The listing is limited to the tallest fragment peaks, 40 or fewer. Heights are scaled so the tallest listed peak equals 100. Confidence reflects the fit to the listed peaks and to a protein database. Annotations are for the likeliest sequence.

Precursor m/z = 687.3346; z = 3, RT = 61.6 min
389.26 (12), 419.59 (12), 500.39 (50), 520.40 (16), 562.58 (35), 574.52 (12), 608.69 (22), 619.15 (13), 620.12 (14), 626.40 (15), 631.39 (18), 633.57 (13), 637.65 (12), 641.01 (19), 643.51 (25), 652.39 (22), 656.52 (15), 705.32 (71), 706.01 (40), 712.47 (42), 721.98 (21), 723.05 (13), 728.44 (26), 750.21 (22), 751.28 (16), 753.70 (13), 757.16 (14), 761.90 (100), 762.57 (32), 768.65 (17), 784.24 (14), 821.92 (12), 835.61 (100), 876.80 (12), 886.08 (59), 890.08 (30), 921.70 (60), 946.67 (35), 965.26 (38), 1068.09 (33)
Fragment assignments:
mz,ion
562.58,y9++
619.15,y10++ +N
705.32,y12++ +GN(+0.98)
761.90,y13++ +I
835.61,y14++ +F
886.08,y15++ +T
921.70,y16++ +A
965.26,y17++ +S
Match: MSATFIGN(+0.98)NTAIQEMFKR - 40%; else MSATFIGNN(+0.98)TAIQEMFKR - 40%; else MSATFIGNNTAIQ(+0.98)EMFKR - 10%

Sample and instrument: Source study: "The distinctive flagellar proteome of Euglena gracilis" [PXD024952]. In terms of species, the sample is from Euglena gracilis. Recorded for this sample: strain: Z1; medium: Hutner's medium; material: flagellar fraction. For digestion, trypsin was used. Instrument used: LTQ Orbitrap Velos. Fragmentation used: CID. Fragment m/z values are accurate only to about 0.5.